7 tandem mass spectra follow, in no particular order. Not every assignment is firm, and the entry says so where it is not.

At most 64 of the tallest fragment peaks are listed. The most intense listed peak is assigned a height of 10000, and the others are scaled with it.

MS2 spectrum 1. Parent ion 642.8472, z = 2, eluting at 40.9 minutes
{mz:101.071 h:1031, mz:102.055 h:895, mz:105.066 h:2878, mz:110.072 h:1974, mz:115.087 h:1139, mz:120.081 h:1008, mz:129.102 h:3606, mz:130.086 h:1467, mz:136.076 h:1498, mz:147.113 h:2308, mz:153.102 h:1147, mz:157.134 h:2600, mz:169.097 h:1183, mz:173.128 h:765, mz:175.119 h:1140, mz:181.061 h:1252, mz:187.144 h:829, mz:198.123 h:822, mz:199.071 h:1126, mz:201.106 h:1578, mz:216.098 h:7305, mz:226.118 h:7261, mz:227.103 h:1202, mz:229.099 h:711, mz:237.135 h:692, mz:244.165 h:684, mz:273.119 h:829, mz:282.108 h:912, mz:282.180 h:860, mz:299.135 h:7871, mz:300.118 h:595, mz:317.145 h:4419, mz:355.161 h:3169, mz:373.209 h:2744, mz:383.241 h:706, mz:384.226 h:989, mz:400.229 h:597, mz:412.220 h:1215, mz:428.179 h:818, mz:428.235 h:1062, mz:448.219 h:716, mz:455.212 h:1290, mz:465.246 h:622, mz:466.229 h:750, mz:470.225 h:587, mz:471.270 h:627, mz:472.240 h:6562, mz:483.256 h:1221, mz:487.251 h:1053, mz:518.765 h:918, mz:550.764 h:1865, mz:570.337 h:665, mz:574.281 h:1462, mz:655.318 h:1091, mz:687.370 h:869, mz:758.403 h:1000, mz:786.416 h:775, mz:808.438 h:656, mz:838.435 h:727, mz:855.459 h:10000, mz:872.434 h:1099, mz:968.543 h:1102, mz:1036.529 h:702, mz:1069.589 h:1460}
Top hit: SQTLPALSNPEK
Conf.: high, 90%
Modified residues: none; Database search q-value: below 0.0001; From protein: GIGYF family protein Gyf (Gyf, Q7KQM6)
Peak labels: 101.071 is Q immonium | 102.055 is E immonium | 129.102 is y1-18 | 130.086 is y1-17 | 147.113 is y1 | 169.097 is PA internal | 199.071 is b2-17 | 216.098 is b2 | 227.103 is PE internal | 282.180 is LPA internal | 299.135 is b3-18 | 300.118 is b3-17 | 317.145 is b3 | 373.209 is y3 | 412.220 is b4-18 | 428.179 is SNPE internal | 428.235 is y8^2 | 470.225 is y4-17 | 483.256 is PALSN internal | 487.251 is y4 | 574.281 is y5 | 687.370 is y6 | 758.403 is y7 | 838.435 is y8-17 | 855.459 is y8 | 968.543 is y9 | 1069.589 is y10

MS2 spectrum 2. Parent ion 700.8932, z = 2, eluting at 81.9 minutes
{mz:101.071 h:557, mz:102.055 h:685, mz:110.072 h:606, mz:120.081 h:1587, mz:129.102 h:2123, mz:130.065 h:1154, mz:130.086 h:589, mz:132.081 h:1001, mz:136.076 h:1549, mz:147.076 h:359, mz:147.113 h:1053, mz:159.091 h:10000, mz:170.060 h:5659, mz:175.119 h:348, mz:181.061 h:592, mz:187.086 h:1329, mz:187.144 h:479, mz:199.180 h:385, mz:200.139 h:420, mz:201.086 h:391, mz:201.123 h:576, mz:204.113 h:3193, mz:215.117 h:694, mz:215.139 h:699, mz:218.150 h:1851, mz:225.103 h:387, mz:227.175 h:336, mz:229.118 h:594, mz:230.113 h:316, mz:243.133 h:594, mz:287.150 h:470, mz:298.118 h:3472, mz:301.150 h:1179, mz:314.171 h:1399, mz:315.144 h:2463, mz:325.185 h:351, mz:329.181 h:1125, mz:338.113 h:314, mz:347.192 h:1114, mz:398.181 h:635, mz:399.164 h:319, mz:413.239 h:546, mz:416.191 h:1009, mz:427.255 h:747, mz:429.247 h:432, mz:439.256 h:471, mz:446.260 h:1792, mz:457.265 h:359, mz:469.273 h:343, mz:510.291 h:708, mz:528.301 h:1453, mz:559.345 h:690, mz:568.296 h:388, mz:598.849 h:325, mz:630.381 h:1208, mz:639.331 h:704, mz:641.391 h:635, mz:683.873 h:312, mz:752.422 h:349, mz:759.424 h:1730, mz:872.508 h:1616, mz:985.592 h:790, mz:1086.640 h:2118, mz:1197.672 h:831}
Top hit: WQTLIEAIVEAK
Conf.: very high, 99%
Modified residues: none; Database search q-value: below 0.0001; From protein: Small ribosomal subunit protein eS1 (RpS3A, P55830)
Peak labels: 101.071 is Q immonium | 102.055 is E immonium | 129.102 is y1-18 | 130.086 is y1-17 | 147.113 is y1 | 159.091 is W immonium | 187.144 is TL-28 internal | 199.180 is LI-28 internal | 200.139 is y2-18 | 201.086 is EA internal | 201.123 is y2-17 | 215.139 is TL internal | 218.150 is y2 | 227.175 is LI internal | 229.118 is VE internal | 230.113 is QT internal | 243.133 is IE internal | 287.150 is a2 | 298.118 is b2-17 | 314.171 is IEA internal | 315.144 is b2 | 329.181 is y3-18 | 347.192 is y3 | 398.181 is b3-18 | 399.164 is b3-17 | 413.239 is EAIV internal | 416.191 is b3 | 427.255 is LIEA internal | 446.260 is y4 | 457.265 is TLIE internal | 559.345 is y5 | 598.849 is y11-18^2 | 630.381 is y6 | 759.424 is y7 | 872.508 is y8 | 985.592 is y9 | 1086.640 is y10 | 1197.672 is y11-17

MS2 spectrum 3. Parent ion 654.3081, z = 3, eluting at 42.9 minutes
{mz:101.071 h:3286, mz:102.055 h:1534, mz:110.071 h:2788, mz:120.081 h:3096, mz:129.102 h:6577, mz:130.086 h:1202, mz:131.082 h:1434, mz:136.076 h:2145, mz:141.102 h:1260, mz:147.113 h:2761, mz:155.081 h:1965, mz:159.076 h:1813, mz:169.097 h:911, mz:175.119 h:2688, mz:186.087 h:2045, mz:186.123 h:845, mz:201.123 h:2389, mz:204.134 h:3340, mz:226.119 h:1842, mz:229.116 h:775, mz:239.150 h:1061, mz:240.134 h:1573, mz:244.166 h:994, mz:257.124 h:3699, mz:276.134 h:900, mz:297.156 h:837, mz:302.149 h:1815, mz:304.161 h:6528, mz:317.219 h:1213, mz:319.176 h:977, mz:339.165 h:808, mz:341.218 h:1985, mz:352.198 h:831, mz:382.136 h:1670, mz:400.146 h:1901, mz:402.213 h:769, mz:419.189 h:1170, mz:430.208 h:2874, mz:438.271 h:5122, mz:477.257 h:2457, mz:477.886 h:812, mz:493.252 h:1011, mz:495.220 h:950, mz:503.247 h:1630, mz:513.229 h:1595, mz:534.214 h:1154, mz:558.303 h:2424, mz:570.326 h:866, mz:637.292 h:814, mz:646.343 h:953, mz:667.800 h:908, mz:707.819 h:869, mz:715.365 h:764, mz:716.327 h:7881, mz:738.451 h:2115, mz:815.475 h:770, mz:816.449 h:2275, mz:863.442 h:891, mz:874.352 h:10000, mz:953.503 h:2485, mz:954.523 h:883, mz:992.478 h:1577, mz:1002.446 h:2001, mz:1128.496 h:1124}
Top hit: SNGTGLPGFQKPQDDDER
Conf.: high, 90%
Modified residues: none; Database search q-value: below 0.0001; From protein: CWF19-like protein 2 homolog (CG9213, Q9VXT5)
Peak labels: 101.071 is Q immonium | 102.055 is E immonium | 120.081 is F immonium | 175.119 is y1 | 302.149 is PGF internal | 304.161 is y2 | 400.146 is b5-17 | 419.189 is y3 | 430.208 is PGFQ internal | 513.229 is b6-17 | 534.214 is y4 | 558.303 is PGFQK internal | 667.800 is y11^2 | 707.819 is y12-17^2 | 716.327 is y12^2 | 874.352 is y7 | 1002.446 is y8

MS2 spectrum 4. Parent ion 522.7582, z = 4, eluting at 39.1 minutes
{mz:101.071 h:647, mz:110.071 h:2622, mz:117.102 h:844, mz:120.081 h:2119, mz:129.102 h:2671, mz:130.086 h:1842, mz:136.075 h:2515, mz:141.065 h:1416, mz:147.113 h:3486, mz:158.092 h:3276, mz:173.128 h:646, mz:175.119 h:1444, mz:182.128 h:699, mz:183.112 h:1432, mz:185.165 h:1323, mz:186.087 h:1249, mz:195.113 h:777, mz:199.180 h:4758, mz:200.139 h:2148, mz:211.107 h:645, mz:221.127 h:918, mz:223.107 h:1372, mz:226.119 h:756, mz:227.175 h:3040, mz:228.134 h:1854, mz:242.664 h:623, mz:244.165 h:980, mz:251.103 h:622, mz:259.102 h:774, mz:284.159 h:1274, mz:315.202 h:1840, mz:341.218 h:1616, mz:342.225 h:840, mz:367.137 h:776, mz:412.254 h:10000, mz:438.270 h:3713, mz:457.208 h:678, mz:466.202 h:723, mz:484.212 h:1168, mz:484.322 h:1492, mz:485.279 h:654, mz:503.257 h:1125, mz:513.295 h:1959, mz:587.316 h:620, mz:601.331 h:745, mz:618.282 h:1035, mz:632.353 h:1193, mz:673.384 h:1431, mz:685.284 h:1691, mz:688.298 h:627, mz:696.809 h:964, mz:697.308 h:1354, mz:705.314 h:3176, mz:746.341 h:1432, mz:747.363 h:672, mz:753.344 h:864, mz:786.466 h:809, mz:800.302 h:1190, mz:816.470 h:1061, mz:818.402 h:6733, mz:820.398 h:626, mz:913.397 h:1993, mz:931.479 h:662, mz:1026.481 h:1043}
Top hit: NAVNDHLLDSNPDRDPPAK
Conf.: low, 60%
Peak labels: 110.071 is H immonium | 129.102 is y1-18 | 130.086 is y1-17 | 147.113 is y1 | 158.092 is a2 | 186.087 is b2 | 200.139 is y2-18 | 315.202 is y3 | 367.137 is NDH internal | 412.254 is y4 | 466.202 is VNDH internal | 484.212 is PDRD internal

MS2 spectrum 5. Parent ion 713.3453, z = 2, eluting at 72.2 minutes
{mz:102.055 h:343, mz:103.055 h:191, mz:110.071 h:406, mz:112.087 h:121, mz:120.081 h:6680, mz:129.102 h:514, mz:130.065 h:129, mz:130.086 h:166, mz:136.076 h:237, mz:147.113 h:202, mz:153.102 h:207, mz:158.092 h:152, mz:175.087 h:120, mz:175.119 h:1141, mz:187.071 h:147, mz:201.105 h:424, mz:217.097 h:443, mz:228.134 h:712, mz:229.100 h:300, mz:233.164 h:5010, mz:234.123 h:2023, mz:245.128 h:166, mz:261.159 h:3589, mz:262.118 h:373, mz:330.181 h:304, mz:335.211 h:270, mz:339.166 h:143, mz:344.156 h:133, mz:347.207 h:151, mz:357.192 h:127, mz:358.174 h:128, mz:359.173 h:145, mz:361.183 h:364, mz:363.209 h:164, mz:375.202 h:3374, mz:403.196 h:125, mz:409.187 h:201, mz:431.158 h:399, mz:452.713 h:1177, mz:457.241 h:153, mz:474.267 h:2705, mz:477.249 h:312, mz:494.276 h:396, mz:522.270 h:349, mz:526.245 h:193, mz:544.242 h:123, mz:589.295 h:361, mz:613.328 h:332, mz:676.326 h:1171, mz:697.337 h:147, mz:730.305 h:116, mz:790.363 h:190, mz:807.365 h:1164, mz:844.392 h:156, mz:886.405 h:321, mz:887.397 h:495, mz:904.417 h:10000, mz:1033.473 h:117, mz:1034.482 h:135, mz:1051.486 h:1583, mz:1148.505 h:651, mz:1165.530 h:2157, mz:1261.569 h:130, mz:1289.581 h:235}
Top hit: FLNFPMSDLGER
Conf.: very high, 99%
Modified residues: none; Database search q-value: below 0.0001
Peak labels: 102.055 is E immonium | 112.087 is R-17 immonium | 120.081 is F immonium | 158.092 is y1-17 | 175.119 is y1 | 187.071 is GE internal | 201.105 is PM-28 internal | 228.134 is LN internal | 229.100 is PM internal | 233.164 is a2 | 234.123 is NF-28 internal | 245.128 is FP internal | 261.159 is b2 | 262.118 is NF internal | 344.156 is y3-17 | 347.207 is a3 | 357.192 is b3-18 | 358.174 is b3-17 | 359.173 is NFP internal | 361.183 is y3 | 375.202 is b3 | 431.158 is PMSD internal | 452.713 is y8^2 | 457.241 is y4-17 | 474.267 is y4 | 494.276 is a4 | 522.270 is b4 | 526.245 is y9^2 | 544.242 is PMSDL internal | 589.295 is y5 | 676.326 is y6 | 807.365 is y7 | 886.405 is y8-18 | 887.397 is y8-17 | 904.417 is y8 | 1033.473 is y9-18 | 1034.482 is y9-18+i | 1051.486 is y9 | 1148.505 is y10-17 | 1165.530 is y10

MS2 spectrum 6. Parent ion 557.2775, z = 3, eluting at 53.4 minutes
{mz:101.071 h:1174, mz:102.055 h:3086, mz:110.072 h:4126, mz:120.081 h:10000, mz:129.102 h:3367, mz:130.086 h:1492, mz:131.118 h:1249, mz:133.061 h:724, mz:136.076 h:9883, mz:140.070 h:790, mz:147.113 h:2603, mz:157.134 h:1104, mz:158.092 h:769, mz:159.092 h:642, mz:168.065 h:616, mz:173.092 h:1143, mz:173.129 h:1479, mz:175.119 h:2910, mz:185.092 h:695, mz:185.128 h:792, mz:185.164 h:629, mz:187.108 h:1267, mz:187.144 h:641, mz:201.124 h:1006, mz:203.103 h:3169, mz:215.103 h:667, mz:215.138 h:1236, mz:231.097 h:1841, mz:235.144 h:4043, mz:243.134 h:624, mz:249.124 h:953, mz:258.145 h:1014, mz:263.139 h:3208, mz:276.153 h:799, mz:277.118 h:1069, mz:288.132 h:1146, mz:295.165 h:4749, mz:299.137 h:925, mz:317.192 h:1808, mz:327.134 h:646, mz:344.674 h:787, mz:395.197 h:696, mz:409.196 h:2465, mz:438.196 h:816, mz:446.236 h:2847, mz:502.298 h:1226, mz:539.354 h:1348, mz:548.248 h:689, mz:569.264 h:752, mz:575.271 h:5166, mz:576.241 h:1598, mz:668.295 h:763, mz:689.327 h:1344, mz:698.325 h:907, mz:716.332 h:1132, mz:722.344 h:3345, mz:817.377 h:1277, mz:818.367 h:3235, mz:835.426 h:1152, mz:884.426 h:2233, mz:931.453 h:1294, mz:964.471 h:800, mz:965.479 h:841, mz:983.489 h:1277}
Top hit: QPTEHLEIFEEAAR
Conf.: very high, 99%
Modified residues: none; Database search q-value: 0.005; From protein: DNA replication licensing factor Mcm5 (Mcm5, Q9VGW6)
Peak labels: 101.071 is a1 | 102.055 is E immonium | 110.072 is H immonium | 120.081 is F immonium | 158.092 is y1-17 | 175.119 is y1 | 203.103 is TE-28 internal | 215.138 is LE-28 internal | 231.097 is TE internal | 243.134 is LE internal | 249.124 is FE-28 internal | 277.118 is FE internal | 288.132 is b5-18^2 | 317.192 is y3 | 344.674 is b6-18^2 | 409.196 is b7-18^2 | 438.196 is b4-18 | 446.236 is y4 | 575.271 is y5 | 576.241 is b5-17 | 689.327 is b6-17 | 722.344 is y6 | 817.377 is b7-18 | 818.367 is b7-17 | 835.426 is y7 | 931.453 is b8-17 | 964.471 is y8 | 965.479 is y8+i

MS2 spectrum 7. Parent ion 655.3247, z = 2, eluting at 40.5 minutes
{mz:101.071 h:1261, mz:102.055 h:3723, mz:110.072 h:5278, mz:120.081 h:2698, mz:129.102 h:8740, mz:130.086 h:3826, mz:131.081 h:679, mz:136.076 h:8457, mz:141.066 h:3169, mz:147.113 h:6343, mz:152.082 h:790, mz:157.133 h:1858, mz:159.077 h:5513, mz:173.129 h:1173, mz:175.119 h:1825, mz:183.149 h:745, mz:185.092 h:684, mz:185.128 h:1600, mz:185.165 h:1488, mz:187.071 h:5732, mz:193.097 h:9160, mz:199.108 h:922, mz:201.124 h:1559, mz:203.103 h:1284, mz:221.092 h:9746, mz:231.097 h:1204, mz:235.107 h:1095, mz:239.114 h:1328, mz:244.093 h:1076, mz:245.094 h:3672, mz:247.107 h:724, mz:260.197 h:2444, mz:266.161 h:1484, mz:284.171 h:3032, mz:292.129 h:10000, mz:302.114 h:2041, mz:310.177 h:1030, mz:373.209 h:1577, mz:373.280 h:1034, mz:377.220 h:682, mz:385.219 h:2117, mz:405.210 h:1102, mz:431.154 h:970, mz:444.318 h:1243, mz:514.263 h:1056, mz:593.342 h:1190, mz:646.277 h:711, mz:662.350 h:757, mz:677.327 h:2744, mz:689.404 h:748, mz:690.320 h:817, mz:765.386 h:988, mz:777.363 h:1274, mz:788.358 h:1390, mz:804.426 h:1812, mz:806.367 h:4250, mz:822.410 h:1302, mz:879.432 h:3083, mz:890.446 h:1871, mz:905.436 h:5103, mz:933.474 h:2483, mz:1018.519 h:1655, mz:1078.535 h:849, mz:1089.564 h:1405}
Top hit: GYALVEYETHK
Conf.: very high, 99%
Modified residues: none; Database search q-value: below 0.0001; From protein: RNA-binding protein 8A (tsu, Q9V535)
Peak labels: 102.055 is E immonium | 110.072 is H immonium | 129.102 is y1-18 | 130.086 is y1-17 | 136.076 is Y immonium | 147.113 is y1 | 157.133 is AL-28 internal | 185.128 is AL internal | 193.097 is a2 | 203.103 is ET-28 internal | 221.092 is b2 | 231.097 is ET internal | 235.107 is YA internal | 239.114 is TH internal | 266.161 is y2-18 | 284.171 is y2 | 292.129 is b3 | 377.220 is a4 | 385.219 is y3 | 405.210 is b4 | 514.263 is y4 | 677.327 is y5 | 788.358 is y6-18 | 806.367 is y6 | 905.436 is y7 | 1018.519 is y8 | 1089.564 is y9

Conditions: The sample was prepared from Drosophila melanogaster. Digestion was done with trypsin. The peptide ions were fragmented by HCD; the mass spectrometer was Q Exactive.